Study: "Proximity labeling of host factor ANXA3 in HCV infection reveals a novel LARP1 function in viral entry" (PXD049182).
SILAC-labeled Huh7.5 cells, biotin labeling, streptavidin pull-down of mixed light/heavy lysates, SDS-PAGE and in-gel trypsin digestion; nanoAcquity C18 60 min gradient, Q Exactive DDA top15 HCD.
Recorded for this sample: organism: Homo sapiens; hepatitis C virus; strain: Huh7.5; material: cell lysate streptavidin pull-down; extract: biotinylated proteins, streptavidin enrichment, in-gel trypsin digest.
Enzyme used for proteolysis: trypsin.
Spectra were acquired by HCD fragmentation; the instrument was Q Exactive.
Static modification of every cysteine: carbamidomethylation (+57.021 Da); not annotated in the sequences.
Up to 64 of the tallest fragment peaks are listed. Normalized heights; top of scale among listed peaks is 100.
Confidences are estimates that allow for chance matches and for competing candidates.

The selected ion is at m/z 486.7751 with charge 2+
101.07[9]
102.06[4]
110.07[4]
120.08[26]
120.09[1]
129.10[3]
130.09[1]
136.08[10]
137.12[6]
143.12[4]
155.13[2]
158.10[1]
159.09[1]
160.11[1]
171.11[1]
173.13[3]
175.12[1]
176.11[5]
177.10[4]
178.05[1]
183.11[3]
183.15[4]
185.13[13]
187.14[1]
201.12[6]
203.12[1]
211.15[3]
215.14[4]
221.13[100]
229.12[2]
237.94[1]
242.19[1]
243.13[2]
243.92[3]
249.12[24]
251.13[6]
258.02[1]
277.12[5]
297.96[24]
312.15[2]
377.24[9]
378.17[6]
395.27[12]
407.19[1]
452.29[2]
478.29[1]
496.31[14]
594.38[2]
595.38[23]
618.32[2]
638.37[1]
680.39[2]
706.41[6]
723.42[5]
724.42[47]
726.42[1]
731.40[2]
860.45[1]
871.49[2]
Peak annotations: y1 = 185.13, y3 = 395.27, y4 = 496.31, y5 = 595.38, y6 = 724.42, y7 = 871.49, b2 = 249.12, b3 = 378.17, y6-H2O = 706.41, a2 = 221.13, int(VT-CO) = 173.13, int(VT-H2O) = 183.11, int(PI-CO) = 183.15, int(VT) = 201.12, int(PI) = 211.15, int(EV) = 229.12, int(FE) = 277.12, imm. E = 102.06, imm. F = 120.08
Matches:
  TFEVTPIR(+10.01) - 99%
PTMs: a heavy SILAC label on R8 | Chemical formula: C38[13C]6H71N7[15N]4O13 | Precursor mass error: +4.2 ppm | Source protein: Delta(14)-sterol reductase LBR (LBR, Q14739) | Location: 196-203 | Neutral mass: 971.536 Da | Residues whose order the peaks leave open: P6-I7